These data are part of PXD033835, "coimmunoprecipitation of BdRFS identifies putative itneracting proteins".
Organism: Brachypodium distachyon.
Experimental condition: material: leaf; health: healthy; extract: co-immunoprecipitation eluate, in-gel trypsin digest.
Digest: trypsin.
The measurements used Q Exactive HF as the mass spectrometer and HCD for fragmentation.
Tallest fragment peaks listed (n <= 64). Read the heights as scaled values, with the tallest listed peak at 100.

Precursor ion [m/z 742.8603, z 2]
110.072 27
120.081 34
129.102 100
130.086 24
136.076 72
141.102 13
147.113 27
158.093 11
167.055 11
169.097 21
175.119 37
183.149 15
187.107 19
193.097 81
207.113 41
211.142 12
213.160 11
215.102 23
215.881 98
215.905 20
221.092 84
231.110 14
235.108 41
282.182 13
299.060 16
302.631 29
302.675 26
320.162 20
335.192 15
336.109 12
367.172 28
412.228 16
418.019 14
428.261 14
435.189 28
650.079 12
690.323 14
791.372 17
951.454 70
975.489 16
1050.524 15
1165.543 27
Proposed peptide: GYVDVSTVDDVTSK
ID confidence: 90%
Matched intensity: 45%; Protein: Glyoxylate/succinic semialdehyde reductase 2, chloroplastic (LOC100843460, I1HNS6); Protein positions: 128-141; Measured neutral mass: 1483.706 Da; Stretches of unproven order: G1-Y2, S6-V11, T12-S13
Assigned peaks: 147.113 [y1] | 335.192 [y3] | 951.454 [y9] | 1050.524 [y10] | 1165.543 [y11] | 221.092 [b2] | 320.162 [b3] | 435.189 [b4] | 129.102 [y1-H2O] | 130.086 [y1-NH3] | 193.097 [a2] | 136.076 [imm Y]